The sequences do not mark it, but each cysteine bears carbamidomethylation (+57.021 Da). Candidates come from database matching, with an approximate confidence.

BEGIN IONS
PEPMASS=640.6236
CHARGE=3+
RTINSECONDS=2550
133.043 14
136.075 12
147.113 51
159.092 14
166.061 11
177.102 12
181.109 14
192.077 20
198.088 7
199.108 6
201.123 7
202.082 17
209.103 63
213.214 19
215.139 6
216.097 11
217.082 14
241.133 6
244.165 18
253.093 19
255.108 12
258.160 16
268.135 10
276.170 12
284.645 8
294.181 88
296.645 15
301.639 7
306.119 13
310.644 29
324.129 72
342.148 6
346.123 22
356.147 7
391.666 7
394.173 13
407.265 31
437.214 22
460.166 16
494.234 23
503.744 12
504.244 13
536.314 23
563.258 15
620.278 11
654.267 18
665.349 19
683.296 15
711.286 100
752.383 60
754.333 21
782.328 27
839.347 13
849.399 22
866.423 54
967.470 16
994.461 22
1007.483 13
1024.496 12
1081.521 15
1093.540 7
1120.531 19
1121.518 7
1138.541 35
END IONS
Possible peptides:
1. AHDLGCGAGGGTNSEEIFK | 99%
Molecular formula: C79H122N24O30S
Monoisotopic mass: 1918.8479 Da
Precursor error: +0.5 ppm
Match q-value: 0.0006
Residues the ladder does not order: A1-H2
Peak identities: 133.043 [imm(C(cam))], 147.113 [y(1)+], 181.109 [a(2)+], 198.088 [int TN-H2O], 202.082 [int NS], 209.103 [b(2)+], 216.097 [int TN], 217.082 [int SE], 253.093 [int HD], 276.170 [y(2)-H2O+], 294.181 [y(2)+], 306.119 [b(3)-H2O+], 324.129 [b(3)+], 346.123 [int SEE], 356.147 [b(7)++], 391.666 [b(8)++], 407.265 [y(3)+], 437.214 [b(4)+], 460.166 [int NSEE], 494.234 [b(5)+], 503.744 [y(9)-H2O++], 504.244 [y(9)-NH3++], 536.314 [y(4)+], 654.267 [b(6)+], 665.349 [y(5)+], 683.296 [a(7)+], 711.286 [b(7)+], 752.383 [y(6)+], 754.333 [a(8)+], 782.328 [b(8)+], 839.347 [b(9)+], 849.399 [y(7)-NH3+], 866.423 [y(7)+], 967.470 [y(8)+], 1024.496 [y(9)+], 1081.521 [y(10)+], 1120.531 [y(11)-H2O+], 1121.518 [y(11)-NH3+], 1138.541 [y(11)+]

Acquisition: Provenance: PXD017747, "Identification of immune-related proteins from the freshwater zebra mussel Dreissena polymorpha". Source organism: Dreissena polymorpha. The proteins underwent trypsin digestion. Measured on Q Exactive HF.